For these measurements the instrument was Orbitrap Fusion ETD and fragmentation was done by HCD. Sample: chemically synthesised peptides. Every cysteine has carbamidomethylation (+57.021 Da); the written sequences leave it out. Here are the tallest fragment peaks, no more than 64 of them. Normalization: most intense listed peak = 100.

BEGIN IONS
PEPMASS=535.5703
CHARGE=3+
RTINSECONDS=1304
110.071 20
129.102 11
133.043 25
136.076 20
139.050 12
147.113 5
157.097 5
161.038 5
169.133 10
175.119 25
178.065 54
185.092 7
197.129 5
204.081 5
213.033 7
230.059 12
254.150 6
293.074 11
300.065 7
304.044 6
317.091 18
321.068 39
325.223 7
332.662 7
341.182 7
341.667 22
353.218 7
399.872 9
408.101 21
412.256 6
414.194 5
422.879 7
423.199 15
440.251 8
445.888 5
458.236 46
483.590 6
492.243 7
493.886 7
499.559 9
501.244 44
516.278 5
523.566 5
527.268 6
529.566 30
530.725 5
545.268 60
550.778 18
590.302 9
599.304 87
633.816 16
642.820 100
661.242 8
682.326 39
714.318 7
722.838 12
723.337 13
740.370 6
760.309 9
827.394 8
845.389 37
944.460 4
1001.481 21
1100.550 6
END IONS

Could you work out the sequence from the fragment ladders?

The precursor's neutral mass is 1603.689 Da, given m/z 535.5703 and charge 3+.

Reading from the C-terminal end, the y series starts at water plus a proton (19.018):
y1 175.119: +156.101 = R
y ion 458.236: +283.117 = a gap that may be P + W (this step gives no order)
y ion 545.268: +87.032 = S
y ion 682.326: +137.058 = H
y ion 845.389: +163.063 = Y
y ion 944.460: +99.071 = V
y ion 1001.481: +57.021 = G
y ion 1100.550: +99.069 = V
Step from the final y ion to the whole peptide (MH+): 504.15 = a stretch of undetermined residues

b series from the N-terminal end, starting value H+ (1.007):
b2 321.068: +320.061 = perhaps C(+57.02) + C(+57.02)
b3 408.101: +87.033 = S
b ion 661.242: +253.141 = a gap that may be P + R (this step gives no order)
b ion 760.309: +99.067 = V

Given the precursor mass, the b ion at 408.101 and the y ion at 1100.550 break bonds that are 97.05 apart: P

Combined: [320.061 Da]SPVGVYHS[283.117 Da]R. These steps give only the mass of each gap.

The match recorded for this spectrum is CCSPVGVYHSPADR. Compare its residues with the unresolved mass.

- C[Carbamidomethyl]C[Carbamidomethyl]: calculated 320.061, observed 320.061
- PAD: calculated 283.117, observed 283.117
Peptide mass: 1603.687 Da (calculated).

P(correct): 99%
Ion assignments: imm(H) at 110.071, internal VG-CO at 129.102, a1 at 133.043, imm(Y) at 136.076, internal VG at 157.097, internal PV-CO at 169.133, y1 at 175.119, internal SP at 185.092, internal PV at 197.129, internal PVG at 254.150, a2 at 293.074, b2 at 321.068, y6-H2O(2+) at 332.662, internal SPVG at 341.182, y6(2+) at 341.667, internal PVGV at 353.218, y11(3+) at 399.872, b3 at 408.101, y7-H2O(2+) at 414.194, y7(2+) at 423.199, y4 at 458.236, y9-H2O(2+) at 492.243, y9(2+) at 501.244, internal PVGVY at 516.278, precursor-H2O(3+) at 529.566, b9(2+) at 530.725, y5 at 545.268, y10(2+) at 550.778, y11-H2O(2+) at 590.302, y11(2+) at 599.304, y12-H2O(2+) at 633.816, y12(2+) at 642.820, b6 at 661.242, y6 at 682.326, y13-NH3(2+) at 714.318, y13(2+) at 722.838, y13(2+) isotope at 723.337, b7 at 760.309, y7 at 845.389, y8 at 944.460, y9 at 1001.481, y10 at 1100.550